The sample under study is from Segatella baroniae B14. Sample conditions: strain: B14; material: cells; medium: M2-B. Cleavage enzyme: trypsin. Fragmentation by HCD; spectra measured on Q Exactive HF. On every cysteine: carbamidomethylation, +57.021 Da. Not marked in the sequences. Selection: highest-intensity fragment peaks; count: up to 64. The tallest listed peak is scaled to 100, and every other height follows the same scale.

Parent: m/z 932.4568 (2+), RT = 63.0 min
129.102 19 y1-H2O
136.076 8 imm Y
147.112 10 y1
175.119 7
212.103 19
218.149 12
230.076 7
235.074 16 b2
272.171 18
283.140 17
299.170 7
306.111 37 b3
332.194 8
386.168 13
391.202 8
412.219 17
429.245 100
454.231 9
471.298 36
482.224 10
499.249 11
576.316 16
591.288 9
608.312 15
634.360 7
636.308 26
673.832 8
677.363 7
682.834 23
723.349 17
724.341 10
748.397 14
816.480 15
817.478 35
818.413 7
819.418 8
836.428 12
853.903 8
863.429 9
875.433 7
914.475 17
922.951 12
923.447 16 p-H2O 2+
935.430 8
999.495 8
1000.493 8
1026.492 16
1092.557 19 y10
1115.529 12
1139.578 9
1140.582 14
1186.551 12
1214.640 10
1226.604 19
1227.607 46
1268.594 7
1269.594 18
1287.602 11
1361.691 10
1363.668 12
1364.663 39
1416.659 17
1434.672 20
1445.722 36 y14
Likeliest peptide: SM[Oxidation]ALPAGQPVDLTYAADK (confidence 90%)
Molecular formula: C81H130N20O28S
Precursor error: -5.0 ppm
Share of listed intensity explained: 15%
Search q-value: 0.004
From protein: Probable periplasmic serine endoprotease DegP-like (htrA, D8DWJ3)
Protein positions: 33-50
Measured neutral mass: 1862.899 Da
Order not fixed by the main ion series: S1-M2, P5-Q8, P9-D17
Probable co-eluting peptide: GVDNIHSLYDATFPNAK (2+, m/z 931.46): 218.149 = y2, 332.194 = y3, 386.168 = b4, 429.245 = y4, 499.249 = b5, 576.316 = y5, 636.308 = b6, 677.363 = y6, 748.397 = y7, 836.428 = b8, 863.429 = y8, 1026.492 = y9, 1139.578 = y10, 1226.604 = y11, 1363.668 = y12